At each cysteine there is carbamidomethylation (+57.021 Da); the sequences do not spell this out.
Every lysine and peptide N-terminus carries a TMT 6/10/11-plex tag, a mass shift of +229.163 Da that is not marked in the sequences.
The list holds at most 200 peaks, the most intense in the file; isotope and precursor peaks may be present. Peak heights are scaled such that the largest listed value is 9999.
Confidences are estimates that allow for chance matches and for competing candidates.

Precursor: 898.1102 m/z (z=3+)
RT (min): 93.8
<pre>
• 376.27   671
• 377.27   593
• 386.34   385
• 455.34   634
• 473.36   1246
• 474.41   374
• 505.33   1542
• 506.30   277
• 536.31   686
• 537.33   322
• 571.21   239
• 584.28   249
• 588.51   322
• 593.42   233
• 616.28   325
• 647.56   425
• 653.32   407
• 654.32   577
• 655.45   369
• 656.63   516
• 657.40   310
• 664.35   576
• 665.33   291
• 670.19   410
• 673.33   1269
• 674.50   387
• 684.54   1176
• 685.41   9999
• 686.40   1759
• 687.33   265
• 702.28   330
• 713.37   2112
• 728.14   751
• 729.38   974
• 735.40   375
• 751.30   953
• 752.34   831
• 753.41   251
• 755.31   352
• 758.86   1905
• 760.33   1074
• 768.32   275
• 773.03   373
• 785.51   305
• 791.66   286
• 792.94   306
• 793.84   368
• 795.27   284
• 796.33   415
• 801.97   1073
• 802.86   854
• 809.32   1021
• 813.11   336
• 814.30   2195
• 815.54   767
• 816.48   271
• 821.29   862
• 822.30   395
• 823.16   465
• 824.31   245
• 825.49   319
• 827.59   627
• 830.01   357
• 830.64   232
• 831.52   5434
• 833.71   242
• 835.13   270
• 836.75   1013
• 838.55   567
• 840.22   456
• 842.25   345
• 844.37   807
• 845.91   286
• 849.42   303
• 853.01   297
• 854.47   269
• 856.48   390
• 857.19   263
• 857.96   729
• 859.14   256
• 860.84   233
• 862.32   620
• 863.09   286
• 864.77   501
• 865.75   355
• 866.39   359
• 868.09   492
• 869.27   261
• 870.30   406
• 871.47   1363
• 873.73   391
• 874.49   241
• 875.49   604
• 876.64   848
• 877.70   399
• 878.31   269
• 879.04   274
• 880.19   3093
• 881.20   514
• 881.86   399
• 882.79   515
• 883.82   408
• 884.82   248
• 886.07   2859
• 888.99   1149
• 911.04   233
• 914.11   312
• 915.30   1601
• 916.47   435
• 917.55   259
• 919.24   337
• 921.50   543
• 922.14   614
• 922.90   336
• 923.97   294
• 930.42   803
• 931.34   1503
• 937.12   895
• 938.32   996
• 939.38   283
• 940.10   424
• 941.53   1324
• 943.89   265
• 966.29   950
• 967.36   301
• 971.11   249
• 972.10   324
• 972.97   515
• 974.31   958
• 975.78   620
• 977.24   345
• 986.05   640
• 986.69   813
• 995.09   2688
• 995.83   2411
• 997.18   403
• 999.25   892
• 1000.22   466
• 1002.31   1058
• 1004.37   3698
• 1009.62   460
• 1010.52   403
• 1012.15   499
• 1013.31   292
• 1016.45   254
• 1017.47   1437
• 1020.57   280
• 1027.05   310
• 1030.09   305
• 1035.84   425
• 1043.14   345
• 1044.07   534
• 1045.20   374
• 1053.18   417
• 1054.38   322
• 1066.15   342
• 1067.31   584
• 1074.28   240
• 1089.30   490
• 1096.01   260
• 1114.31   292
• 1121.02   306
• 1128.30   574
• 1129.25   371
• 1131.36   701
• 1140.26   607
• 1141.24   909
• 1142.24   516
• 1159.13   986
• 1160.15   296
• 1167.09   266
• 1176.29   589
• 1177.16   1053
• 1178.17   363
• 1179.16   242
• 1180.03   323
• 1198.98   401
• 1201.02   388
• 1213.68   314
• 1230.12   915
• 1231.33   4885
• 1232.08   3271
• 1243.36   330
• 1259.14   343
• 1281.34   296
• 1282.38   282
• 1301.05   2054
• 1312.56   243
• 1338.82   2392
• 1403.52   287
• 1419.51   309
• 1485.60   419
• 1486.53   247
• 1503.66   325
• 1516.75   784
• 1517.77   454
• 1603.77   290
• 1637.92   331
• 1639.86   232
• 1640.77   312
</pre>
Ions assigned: 685.41 = y4; 814.30 = y5; 915.30 = y6; 1002.31 = y7; 505.33 = b2; 673.33 = b4; 760.33 = b5; 831.52 = b6; 1403.52 = b11; 1516.75 = b12; 758.86 = b12^2; 1603.77 = b13; 1004.37 = b17^2; 1231.33 = b19^2; 880.19 = b15-18^2; 506.30 = b2 isotope; 674.50 = b4 isotope; 686.40 = y4 isotope; 916.47 = y6 isotope; 1517.77 = b12 isotope
Best hit: FQPASAPAEDCISSSTEPKPD [secure]
PTMs: only the fixed ones
Molecular formula: C110[13C]8H184N26[15N]2O41S
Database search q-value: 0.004
Source protein: Cytoskeleton-associated protein 5 (CKAP5, Q14008)
Protein positions: 1103-1123
Organism: Homo sapiens
Precursor neutral mass: 2691.309 Da
Specificity: one end was not made by the enzyme
Order taken from the database: F1-Q2, P3-A4, P7-C11, P18-K19, P20-D21

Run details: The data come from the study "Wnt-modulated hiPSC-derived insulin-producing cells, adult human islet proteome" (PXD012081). The sample derives from Homo sapiens. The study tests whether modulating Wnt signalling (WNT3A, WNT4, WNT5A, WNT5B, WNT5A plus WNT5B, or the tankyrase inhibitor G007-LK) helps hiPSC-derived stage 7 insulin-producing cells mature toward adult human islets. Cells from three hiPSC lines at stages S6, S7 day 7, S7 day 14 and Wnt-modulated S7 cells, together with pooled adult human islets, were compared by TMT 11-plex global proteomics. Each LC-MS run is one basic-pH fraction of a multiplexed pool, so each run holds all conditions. The sample: run type: fraction series; material: hiPSC-derived pancreatic endocrine cells and adult pancreatic islets (mixed in TMT pool); extract: basic pH reversed-phase peptide fraction. The digesting enzyme was trypsin. Measured on Orbitrap Fusion (CID). Low-resolution MS/MS; allow 0.5 m/z on fragment masses.